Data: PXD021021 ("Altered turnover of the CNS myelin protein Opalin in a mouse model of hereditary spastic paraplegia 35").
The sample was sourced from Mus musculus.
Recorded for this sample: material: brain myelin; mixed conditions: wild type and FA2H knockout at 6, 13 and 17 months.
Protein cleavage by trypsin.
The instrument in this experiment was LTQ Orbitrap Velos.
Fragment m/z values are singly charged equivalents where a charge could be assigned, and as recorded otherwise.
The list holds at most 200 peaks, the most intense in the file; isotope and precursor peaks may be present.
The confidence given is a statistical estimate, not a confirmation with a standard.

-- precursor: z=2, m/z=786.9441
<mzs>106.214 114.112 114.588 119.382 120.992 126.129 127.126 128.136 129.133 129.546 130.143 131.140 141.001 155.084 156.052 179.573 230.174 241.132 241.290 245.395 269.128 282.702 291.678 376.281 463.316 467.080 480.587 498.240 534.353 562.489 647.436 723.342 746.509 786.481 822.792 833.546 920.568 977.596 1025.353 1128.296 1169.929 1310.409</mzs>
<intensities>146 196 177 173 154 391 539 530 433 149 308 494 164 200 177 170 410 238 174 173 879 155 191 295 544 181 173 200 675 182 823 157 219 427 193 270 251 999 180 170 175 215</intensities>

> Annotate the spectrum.
tag reporter = 126.129, tag reporter = 127.126, tag reporter = 128.136, tag reporter = 129.133, tag reporter = 130.143, tag reporter = 131.140, internal PG = 155.084, cleaved tag = 230.174, internal PGN = 269.128, y1 = 376.281, y2 = 463.316, y3 = 534.353, y4 = 647.436, b8-NH3 = 723.342, y5 = 746.509, y6 = 833.546, y7 = 920.568, y8 = 977.596

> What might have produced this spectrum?
[Acetyl]-ATPGNLGSSVLASK[TMT6plex]
Confidence: 0.99